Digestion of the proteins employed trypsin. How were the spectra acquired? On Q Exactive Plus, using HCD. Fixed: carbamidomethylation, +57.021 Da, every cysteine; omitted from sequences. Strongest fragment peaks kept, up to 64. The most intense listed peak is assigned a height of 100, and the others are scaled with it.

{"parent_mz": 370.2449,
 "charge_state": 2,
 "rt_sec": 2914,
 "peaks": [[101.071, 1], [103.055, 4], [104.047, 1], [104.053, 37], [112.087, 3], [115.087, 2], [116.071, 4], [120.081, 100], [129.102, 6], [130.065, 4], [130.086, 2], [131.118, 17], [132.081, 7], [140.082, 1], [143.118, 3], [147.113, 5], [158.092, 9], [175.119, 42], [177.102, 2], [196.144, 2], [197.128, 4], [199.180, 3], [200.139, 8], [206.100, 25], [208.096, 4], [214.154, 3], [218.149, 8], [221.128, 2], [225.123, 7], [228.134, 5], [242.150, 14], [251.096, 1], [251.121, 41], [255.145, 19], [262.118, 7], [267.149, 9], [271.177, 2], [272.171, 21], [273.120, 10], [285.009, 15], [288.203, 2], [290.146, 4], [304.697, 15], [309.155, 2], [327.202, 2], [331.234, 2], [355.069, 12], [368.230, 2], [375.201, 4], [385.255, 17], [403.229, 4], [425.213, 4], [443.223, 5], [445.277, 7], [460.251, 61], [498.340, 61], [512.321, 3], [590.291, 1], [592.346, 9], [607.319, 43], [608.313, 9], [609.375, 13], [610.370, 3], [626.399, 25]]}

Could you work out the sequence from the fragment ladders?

Neutral precursor mass: 738.475 Da, from m/z 370.2449 at charge 2+.

y ladder as read from the C-terminus, with water plus a proton (19.018) as the base:
y1 175.119: +156.101 = R
y2 272.171: +97.052 = P
y3 385.255: +113.084 = L/I
y4 498.340: +113.085 = L/I
y 626.399: +128.059 = a gap that could be Q, or A + G
Delta mass, final y ion to intact peptide (MH+): 113.08 = L/I

That gives L[gap 128.059]LLPR; these steps do not settle the rest. L stands for leucine or isoleucine, which have the same mass.

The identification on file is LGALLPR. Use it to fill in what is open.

Gap 128.059 -> GA (128.059)
The peptide's calculated mass is 738.475 Da.

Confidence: fairly confident
Fragment annotation:
112.09: R-NH3 immonium
143.12: a2
158.09: y1-NH3
175.12: y1
214.15: a3
242.15: b3
255.15: y2-NH3
272.17: y2
368.23: y3-NH3
385.26: y3
498.34: y4
609.38: y6-NH3
626.40: y6